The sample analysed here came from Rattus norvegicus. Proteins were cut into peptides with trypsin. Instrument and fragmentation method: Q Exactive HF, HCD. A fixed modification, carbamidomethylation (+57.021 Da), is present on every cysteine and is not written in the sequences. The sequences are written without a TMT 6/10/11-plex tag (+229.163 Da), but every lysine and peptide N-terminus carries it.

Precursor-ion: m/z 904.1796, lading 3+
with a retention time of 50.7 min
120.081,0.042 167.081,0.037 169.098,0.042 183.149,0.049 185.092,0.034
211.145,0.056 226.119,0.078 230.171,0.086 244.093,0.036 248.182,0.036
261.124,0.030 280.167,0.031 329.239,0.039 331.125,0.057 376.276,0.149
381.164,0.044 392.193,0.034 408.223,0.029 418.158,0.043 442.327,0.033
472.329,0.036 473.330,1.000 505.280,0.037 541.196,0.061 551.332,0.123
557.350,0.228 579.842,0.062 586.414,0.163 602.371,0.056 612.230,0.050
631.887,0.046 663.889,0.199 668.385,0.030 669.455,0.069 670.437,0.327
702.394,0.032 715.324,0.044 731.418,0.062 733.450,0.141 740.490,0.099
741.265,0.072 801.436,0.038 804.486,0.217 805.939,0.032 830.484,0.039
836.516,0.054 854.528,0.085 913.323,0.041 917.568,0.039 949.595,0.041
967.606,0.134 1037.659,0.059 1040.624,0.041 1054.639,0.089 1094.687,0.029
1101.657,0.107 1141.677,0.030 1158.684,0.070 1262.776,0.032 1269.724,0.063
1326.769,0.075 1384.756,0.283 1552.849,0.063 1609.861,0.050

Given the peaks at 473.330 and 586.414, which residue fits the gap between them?
They sit 113.084 apart, and that matches leucine or isoleucine (L/I) (residue mass 113.084).

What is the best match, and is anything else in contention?
VLDLPSLSSQDPAGPSLAM(ox)LPK (very high, 99%)

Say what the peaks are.
376.276 is y1 | 473.330 is y2 | 586.414 is y3 | 733.450 is y4 | 804.486 is y5 | 917.568 is y6 | 1101.657 is y8 | 551.332 is y8²⁺ | 1158.684 is y9 | 579.842 is y9²⁺ | 1326.769 is y11 | 663.889 is y11²⁺ | 329.239 is b1 | 442.327 is b2 | 557.350 is b3 | 670.437 is b4 | 854.528 is b6 | 967.606 is b7 | 1054.639 is b8 | 1141.677 is b9 | 1269.724 is b10 | 1384.756 is b11 | 1552.849 is b13 | 1609.861 is b14 | 669.455 is y4-CH4SO | 740.490 is y5-CH4SO | 1037.659 is y8-CH4SO | 1094.687 is y9-CH4SO | 1262.776 is y11-CH4SO | 631.887 is y11-CH4SO²⁺ | 836.516 is b6-H2O | 949.595 is b7-H2O | 167.081 is PS-H2O internal | 169.098 is PA internal | 183.149 is LP-CO internal | 185.092 is PS internal | 211.145 is LP internal | 226.119 is PAG internal | 244.093 is QD internal | 331.125 is SQD internal | 418.158 is SSQD internal | 230.171 is whole tag

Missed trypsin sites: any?
No.

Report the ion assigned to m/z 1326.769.
The identity of the m/z 1326.769 peak is y11: the last 11 residues (PAGPSLAMLPK), charge 1+.

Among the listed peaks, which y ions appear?
y1, y2, y3, y4, y5, y6, y8, y9 and y11.